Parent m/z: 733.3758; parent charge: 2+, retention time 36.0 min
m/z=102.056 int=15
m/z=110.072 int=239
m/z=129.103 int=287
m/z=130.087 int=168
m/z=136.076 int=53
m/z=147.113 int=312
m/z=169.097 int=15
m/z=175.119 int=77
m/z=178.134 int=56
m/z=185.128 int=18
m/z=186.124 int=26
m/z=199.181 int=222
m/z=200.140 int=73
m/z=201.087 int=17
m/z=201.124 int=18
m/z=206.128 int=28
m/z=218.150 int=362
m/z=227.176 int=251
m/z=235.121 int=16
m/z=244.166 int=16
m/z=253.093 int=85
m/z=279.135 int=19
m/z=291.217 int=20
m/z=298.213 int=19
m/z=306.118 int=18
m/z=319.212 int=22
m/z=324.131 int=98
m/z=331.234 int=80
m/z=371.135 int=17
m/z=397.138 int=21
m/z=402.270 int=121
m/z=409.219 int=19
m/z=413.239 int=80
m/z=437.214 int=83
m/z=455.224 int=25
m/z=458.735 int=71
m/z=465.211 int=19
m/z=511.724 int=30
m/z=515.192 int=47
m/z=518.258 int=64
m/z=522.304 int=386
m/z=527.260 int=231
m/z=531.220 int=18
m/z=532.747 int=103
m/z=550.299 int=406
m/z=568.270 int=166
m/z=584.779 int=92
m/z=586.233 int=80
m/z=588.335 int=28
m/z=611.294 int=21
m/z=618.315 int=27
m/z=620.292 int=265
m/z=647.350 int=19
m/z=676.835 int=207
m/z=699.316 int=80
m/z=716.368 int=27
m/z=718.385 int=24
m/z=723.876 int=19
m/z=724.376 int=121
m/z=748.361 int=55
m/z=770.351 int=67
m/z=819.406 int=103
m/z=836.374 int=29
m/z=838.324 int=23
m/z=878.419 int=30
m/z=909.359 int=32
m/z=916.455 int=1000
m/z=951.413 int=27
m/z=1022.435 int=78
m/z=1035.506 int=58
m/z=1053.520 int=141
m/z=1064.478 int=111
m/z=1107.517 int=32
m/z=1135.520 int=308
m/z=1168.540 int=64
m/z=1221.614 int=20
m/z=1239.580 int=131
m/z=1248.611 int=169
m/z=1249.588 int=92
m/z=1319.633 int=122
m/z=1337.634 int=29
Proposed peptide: LLADHPAC[+57.0215]GEALAK, probability 0.99
PTMs: carbamidomethylation on C8
Explained intensity: 87%
Cleavages seen: 12 of 13
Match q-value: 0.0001
Source protein: 4-hydroxy-3-methylbut-2-en-1-yl diphosphate synthase (flavodoxin) (ispG, A0A3G8MAC2)
Observed mass: 1464.737 Da
Residues the ladder does not order: G9-E10
Matched peaks: 916.455 is y9, 550.299 is b5, 522.304 is a5, 218.150 is y2, 147.113 is y1, 1135.520 is b11, 129.103 is y1-H2O, 620.292 is y12(2+), 227.176 is b2, 110.072 is imm(H), 527.260 is y10(2+), 199.181 is a2, 676.835 is y13(2+), 1248.611 is b12, 130.087 is y1-NH3, 568.270 is b11(2+), 1053.520 is y10, 1239.580 is y12, 1319.633 is b13, 724.376 is parent-H2O(2+), 402.270 is y4, 1064.478 is b10, 819.406 is y8, 532.747 is b10(2+), 324.131 is ADH internal, 584.779 is y11(2+), 253.093 is DH internal, 437.214 is LADH internal, 331.234 is y3, 413.239 is b4, 200.140 is y2-H2O, 458.735 is y9(2+), 518.258 is y10-H2O(2+), 1168.540 is y11, 1035.506 is y10-H2O, 748.361 is y7, 515.192 is PAC[+57.0215]GE internal, 1107.517 is a11, 878.419 is b8, 588.335 is y6, 718.385 is b7, 611.294 is y12-H2O(2+), 298.213 is b3, 647.350 is b6, 201.124 is y2-NH3, 185.128 is LA internal, 201.087 is EA internal, 235.121 is HP internal, 169.097 is PA internal, 102.056 is imm(E)

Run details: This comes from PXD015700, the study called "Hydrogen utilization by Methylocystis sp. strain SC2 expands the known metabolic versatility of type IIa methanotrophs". Sample source (organism): Methylocystis hydrogenophila. Cell pellets lysed by sonication in 2% sodium deoxycholate with TCEP at 95 °C, alkylated with iodoacetamide, digested with LysC and trypsin, SDC removed with TFA, C18 desalted; label-free LC-MS/MS on Q Exactive. Experimental condition: strain: SC2; material: cells. Peptides were produced with trypsin as the protease. Acquisition instrument: Q Exactive.